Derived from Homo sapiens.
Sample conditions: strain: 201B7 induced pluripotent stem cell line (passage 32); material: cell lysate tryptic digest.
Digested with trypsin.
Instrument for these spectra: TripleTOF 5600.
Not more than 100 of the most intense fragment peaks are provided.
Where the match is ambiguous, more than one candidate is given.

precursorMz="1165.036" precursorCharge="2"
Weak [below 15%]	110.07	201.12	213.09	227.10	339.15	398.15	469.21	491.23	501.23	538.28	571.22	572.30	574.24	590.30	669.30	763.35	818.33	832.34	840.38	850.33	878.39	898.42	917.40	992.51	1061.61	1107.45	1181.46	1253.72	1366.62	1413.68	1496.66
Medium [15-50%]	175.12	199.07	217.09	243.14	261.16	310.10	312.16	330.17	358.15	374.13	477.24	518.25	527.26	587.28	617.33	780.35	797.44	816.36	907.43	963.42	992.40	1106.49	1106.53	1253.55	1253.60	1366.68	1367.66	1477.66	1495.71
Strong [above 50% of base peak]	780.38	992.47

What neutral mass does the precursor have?
2328.057 Da, which is the difference m/z − 1.00728 multiplied by 2.

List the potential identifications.
FLSEIEDELFNPDYVEVDR, high

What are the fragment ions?
| m/z | ion |
|---|---|
| 175.12 | y1 |
| 261.16 | b2 |
| 330.17 | internal LSE |
| 477.24 | b4 |
| 501.23 | y4-NH3 |
| 572.30 | b5-H2O |
| 617.33 | y5 |
| 763.35 | y6-NH3 |
| 780.38 | y6 |
| 816.36 | b7-H2O |
| 878.39 | y7-NH3 |
| 963.42 | b8 |
| 992.47 | y8 |
| 1253.60 | y10 |
| 1366.68 | y11 |
| 1495.71 | y12 |